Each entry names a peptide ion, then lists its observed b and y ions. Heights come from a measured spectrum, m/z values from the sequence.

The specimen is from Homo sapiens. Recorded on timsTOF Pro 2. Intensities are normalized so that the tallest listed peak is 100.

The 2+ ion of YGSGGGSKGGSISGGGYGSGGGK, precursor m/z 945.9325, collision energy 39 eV
318.177 : 74.3 y4
405.209 : 93.1 y5
462.231 : 49.5 y6
479.188 : 48.5 b6
694.315 : 52.5 b8
739.337 : 56.4 y9
751.337 : 82.2 b9
796.358 : 40.6 y10
808.358 : 51.5 b10
883.390 : 59.4 y11
895.390 : 8.9 b11
1008.474 : 55.5 b12
1083.506 : 49.5 y13
1095.506 : 11.9 b13
1152.528 : 39.6 b14
1197.549 : 100.0 y15
1266.571 : 53.5 b16
1325.644 : 24.8 y16
1469.698 : 42.6 y18

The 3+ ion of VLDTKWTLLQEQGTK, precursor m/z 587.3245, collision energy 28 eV
213.160 : 19.8 b2
305.182 : 22.8 y3
328.187 : 18.9 b3
402.217 : 16.8 y7^2+
433.241 : 9.9 y4
557.329 : 33.8 b5
562.283 : 12.3 y5
666.370 : 25.4 y11^2+
690.342 : 100.0 y6
716.893 : 15.9 y12^2+
774.407 : 25.4 y13^2+
803.426 : 20.1 y7
830.949 : 32.6 y14^2+
844.456 : 13.5 b7
916.510 : 21.0 y8
957.540 : 24.9 b8
1017.557 : 19.5 y9
1070.625 : 6.3 b9
1203.637 : 15.9 y10

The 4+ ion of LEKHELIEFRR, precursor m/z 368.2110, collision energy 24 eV
239.648 : 39.1 y3^2+
243.134 : 43.8 b2
319.169 : 10.9 b5^2+
331.220 : 25.2 y2
360.711 : 25.2 y5^2+
417.253 : 100.0 y6^2+
478.288 : 35.7 y3
481.775 : 77.5 y7^2+
550.304 : 87.2 y8^2+
607.331 : 46.5 y4
614.352 : 30.6 y9^2+
637.330 : 26.7 b5
720.415 : 27.1 y5
750.414 : 16.7 b6
833.499 : 25.2 y6
863.499 : 47.7 b7
962.542 : 24.4 y7

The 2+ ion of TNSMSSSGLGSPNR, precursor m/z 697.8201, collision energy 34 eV
303.130 : 50.5 b3
473.247 : 100.0 y4
530.268 : 70.3 y5
643.352 : 70.3 y6
700.374 : 68.1 y7
752.288 : 43.9 b8
787.406 : 94.5 y8
865.372 : 51.7 b9
874.438 : 76.9 y9
961.470 : 84.6 y10
1092.510 : 19.8 y11
1179.542 : 42.8 y12

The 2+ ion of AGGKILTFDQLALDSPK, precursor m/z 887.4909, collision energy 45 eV
244.166 : 12.7 y2
314.182 : 41.0 b4
331.198 : 30.6 y3
427.266 : 100.0 b5
446.225 : 45.1 y4
540.350 : 48.0 b6
559.309 : 38.2 y5
630.346 : 8.1 y6
641.398 : 39.9 b7
788.466 : 19.7 b8
871.488 : 31.2 y8
903.493 : 46.8 b9
986.515 : 16.8 y9
1031.552 : 31.2 b10
1133.584 : 40.5 y10
1215.673 : 23.7 b12
1234.631 : 16.8 y11
1347.715 : 34.7 y12
1443.784 : 20.2 b14
1530.816 : 16.2 b15

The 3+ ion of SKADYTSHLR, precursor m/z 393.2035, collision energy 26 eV
288.203 : 68.7 y2
307.174 : 32.1 y5^2+
425.262 : 36.6 y3
512.294 : 100.0 y4
613.342 : 49.6 y5
666.309 : 18.3 b6
776.405 : 55.0 y6
891.432 : 40.5 y7

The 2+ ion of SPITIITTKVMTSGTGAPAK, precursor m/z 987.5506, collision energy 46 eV
315.203 : 34.2 y3
399.224 : 42.9 b4
443.261 : 53.8 y5
512.308 : 53.3 b5
544.309 : 45.1 y6
601.330 : 29.3 y7
625.392 : 100.0 b6
688.362 : 36.4 y8
726.440 : 69.0 b7
789.410 : 37.0 y9
920.451 : 58.2 y10
955.582 : 32.1 b9
1019.519 : 26.6 y11
1054.651 : 17.9 b10
1147.614 : 12.5 y12
1185.691 : 12.5 b11
1248.662 : 38.0 y13
1349.709 : 27.2 y14
1462.793 : 24.5 y15
1575.877 : 26.6 y16
1659.899 : 4.9 b17

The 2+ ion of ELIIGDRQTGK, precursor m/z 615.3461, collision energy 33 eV
243.134 : 10.4 b2
305.182 : 12.1 y3
356.218 : 23.0 b3
433.241 : 9.8 y4
469.302 : 8.9 b4
589.342 : 23.4 y5
704.369 : 9.8 y6
761.390 : 100.0 y7
797.452 : 8.0 b7
874.474 : 14.6 y8
925.510 : 10.5 b8
987.558 : 10.5 y9
1026.558 : 17.0 b9
1083.579 : 11.2 b10
1100.642 : 5.5 y10

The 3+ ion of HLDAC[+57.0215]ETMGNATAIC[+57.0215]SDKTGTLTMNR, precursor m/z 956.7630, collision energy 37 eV
251.150 : 33.5 b2
651.266 : 100.0 b12^2+
792.403 : 31.6 y7
893.451 : 24.0 y8
955.957 : 39.9 y18^2+
958.376 : 48.7 b8
1072.001 : 39.2 y20^2+
1216.537 : 62.0 y22^2+
1309.569 : 18.4 y24^2+

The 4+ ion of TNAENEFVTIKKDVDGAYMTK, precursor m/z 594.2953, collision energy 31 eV
216.098 : 15.9 b2
248.160 : 15.6 y2
287.135 : 17.8 b3
379.201 : 13.3 y3
416.178 : 15.6 b4
530.221 : 16.2 b5
542.264 : 32.7 y4
564.274 : 50.1 y10^2+
613.301 : 22.5 y5
628.321 : 63.5 y11^2+
659.263 : 49.8 b6
670.323 : 30.5 y6
684.863 : 28.9 y12^2+
735.387 : 100.0 y13^2+
784.921 : 33.6 y14^2+
785.350 : 42.5 y7
795.412 : 9.8 b14^2+
806.332 : 11.7 b7
858.455 : 53.7 y15^2+
884.418 : 37.1 y8
916.955 : 18.7 b17^2+
922.977 : 32.1 y16^2+
979.998 : 42.5 y17^2+
999.445 : 26.7 y9
1044.520 : 25.1 y18^2+
1080.038 : 16.8 y19^2+
1119.532 : 10.8 b10
1127.540 : 41.9 y10
1255.635 : 20.6 y11
1368.719 : 13.3 y12
1469.767 : 10.2 y13

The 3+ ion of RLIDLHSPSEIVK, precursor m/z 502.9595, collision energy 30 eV
246.181 : 16.6 y2
270.192 : 12.2 b2
359.265 : 19.3 y3
374.727 : 34.2 b6^2+
383.277 : 12.0 b3
418.243 : 25.9 b7^2+
466.769 : 14.2 b8^2+
488.308 : 14.2 y4
498.303 : 100.0 b4
510.285 : 8.8 b9^2+
574.807 : 32.0 b10^2+
575.340 : 15.2 y5
611.388 : 42.8 b5
631.349 : 21.0 b11^2+
672.393 : 23.7 y6
748.446 : 7.3 b6
759.425 : 16.4 y7
835.478 : 18.8 b7
1019.563 : 10.0 b9
1148.606 : 2.7 b10

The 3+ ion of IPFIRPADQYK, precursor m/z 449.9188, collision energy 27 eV
310.176 : 43.8 y2
358.213 : 15.1 b3
495.772 : 25.1 y8^2+
553.262 : 24.1 y4
569.306 : 100.0 y9^2+
617.833 : 52.2 y10^2+
624.299 : 21.1 y5
721.352 : 19.5 y6
877.453 : 16.7 y7
990.537 : 11.8 y8
1137.605 : 9.2 y9

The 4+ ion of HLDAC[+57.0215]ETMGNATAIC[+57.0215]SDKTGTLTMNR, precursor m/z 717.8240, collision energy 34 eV
366.177 : 35.1 b3
368.195 : 34.5 y6^2+
414.171 : 82.2 b7^2+
420.202 : 24.7 y3
437.214 : 75.9 b4
479.691 : 43.7 b8^2+
511.277 : 44.3 y9^2+
597.245 : 54.0 b5
600.742 : 41.4 b11^2+
612.306 : 64.9 y11^2+
634.334 : 19.0 y5
692.321 : 100.0 y12^2+
726.288 : 47.1 b6
748.863 : 39.6 y13^2+
784.382 : 27.6 y14^2+
792.403 : 84.5 y7
827.335 : 27.6 b7
834.906 : 58.6 y15^2+
870.424 : 41.9 y16^2+
893.451 : 43.1 y8
924.371 : 22.4 b17^2+
927.446 : 42.5 y17^2+
955.957 : 48.9 y18^2+
958.376 : 13.2 b8
1015.397 : 54.0 b9
1021.477 : 29.9 y19^2+
1021.546 : 24.1 y9
1129.440 : 5.7 b10
1136.573 : 10.9 y10
1200.477 : 11.5 b11
1223.605 : 44.3 y11
1383.635 : 50.6 y12

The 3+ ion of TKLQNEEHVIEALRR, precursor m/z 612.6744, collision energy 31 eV
230.150 : 96.0 b2
343.234 : 37.0 b3
379.238 : 100.0 y6^2+
444.304 : 40.2 y3
471.293 : 55.9 b4
497.301 : 36.2 y8^2+
515.341 : 37.0 y4
561.823 : 67.7 y9^2+
626.344 : 36.2 y10^2+
644.384 : 57.5 y5
683.365 : 96.8 y11^2+
747.395 : 69.3 y12^2+
757.468 : 37.0 y6
803.937 : 51.2 y13^2+
856.536 : 18.1 y7
1192.632 : 100.0 b10